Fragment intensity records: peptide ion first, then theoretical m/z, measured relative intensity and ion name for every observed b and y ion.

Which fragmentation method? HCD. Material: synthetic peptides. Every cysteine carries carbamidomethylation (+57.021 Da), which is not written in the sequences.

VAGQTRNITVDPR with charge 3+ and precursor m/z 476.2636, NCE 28
171.113 11 b2
175.119 3 y1
272.172 100 y2
364.196 1 b7++
471.262 2 b9++
486.267 1 y4
578.309 1 b11++
587.315 4 y5
628.839 20 y11++
664.357 19 y12++
727.385 3 b7
840.469 2 b8
941.516 1 b9

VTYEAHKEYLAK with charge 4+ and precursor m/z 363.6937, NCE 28
147.113 43 y1
201.123 12 b2
218.150 40 y2
251.150 1 y6+++
296.836 1 y7+++
320.515 2 y8+++
331.234 11 y3
376.221 7 y6++
412.208 8 b10+++
417.884 21 y10+++
444.751 58 y7++
451.566 14 y11+++
480.269 62 y8++
494.297 14 y4
544.790 100 y9++
617.809 3 b10++
623.340 23 y5
626.322 78 y10++
751.435 29 y6
888.494 8 y7
959.531 5 y8

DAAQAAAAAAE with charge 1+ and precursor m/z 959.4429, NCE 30
258.108 54 b3
386.167 41 b4
457.204 72 b5
528.241 89 b6
599.278 100 b7
670.315 81 b8
741.353 26 b9

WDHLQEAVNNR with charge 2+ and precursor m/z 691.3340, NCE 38
175.119 25 y1
289.162 9 y2
302.114 1 b2
403.205 14 y3
439.172 72 b3
502.273 15 y4
540.781 14 y9++
552.257 6 b4
573.310 51 y5
598.294 3 y10++
680.315 3 b5
702.353 48 y6
809.358 2 b6
830.411 100 y7
880.395 2 b7
943.496 74 y8
1080.554 9 y9
1195.581 4 y10